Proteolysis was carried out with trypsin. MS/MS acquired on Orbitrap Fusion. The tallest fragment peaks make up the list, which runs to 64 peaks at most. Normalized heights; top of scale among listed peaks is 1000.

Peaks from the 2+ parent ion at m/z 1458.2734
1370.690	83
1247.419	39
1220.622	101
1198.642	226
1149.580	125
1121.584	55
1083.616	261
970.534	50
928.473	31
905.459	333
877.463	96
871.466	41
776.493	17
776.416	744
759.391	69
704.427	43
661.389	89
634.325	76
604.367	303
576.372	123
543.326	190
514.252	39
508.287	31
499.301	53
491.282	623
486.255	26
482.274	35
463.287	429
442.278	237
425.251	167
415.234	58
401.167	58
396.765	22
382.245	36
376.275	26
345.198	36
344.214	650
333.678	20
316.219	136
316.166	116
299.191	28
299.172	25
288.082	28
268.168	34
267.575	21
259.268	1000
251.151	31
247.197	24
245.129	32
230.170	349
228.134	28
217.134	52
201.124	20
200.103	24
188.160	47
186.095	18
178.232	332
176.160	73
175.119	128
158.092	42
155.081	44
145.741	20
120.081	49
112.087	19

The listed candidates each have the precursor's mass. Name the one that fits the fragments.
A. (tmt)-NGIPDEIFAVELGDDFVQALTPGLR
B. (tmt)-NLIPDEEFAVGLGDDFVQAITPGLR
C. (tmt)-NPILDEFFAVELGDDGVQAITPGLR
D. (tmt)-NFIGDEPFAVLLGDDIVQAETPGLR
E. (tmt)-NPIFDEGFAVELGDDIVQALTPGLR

Option D. The matched b and y ions number 4 for A, 4 for B, 4 for C, 16 for D and 6 for E.

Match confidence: 0.99
Interpreted peaks:
* 776.42 = b5+
* 344.21 = b1+
* 491.28 = b2+
* 463.29 = a2+
* 230.17 = cleaved tag
* 905.46 = b6+
* 604.37 = b3+
* 1083.62 = y10+
* 442.28 = y4+
* 1198.64 = y11+
* 543.33 = y5+
* 425.25 = y4-NH3+
* 316.22 = a1+
* 175.12 = y1+
* 1149.58 = b8+
* 576.37 = a3+
* 316.17 = PFA internal
* 1220.62 = b9+
* 877.46 = a6+
* 661.39 = b4+
* 1370.69 = y13+
* 759.39 = b5-NH3+
* 415.23 = PFAV internal
* 401.17 = LGDD internal
* 1121.58 = a8+
* 217.13 = PF-CO internal
* 970.53 = y9+
* 120.08 = F immonium
* 155.08 = PG internal
* 158.09 = y1-NH3+
* 871.47 = y8+
* 268.17 = PGL internal
* 245.13 = PF internal
* 228.13 = VQ internal
* 288.08 = GDD internal
* 299.17 = VQA internal
* 200.10 = QA internal
* 112.09 = R-NH3 immonium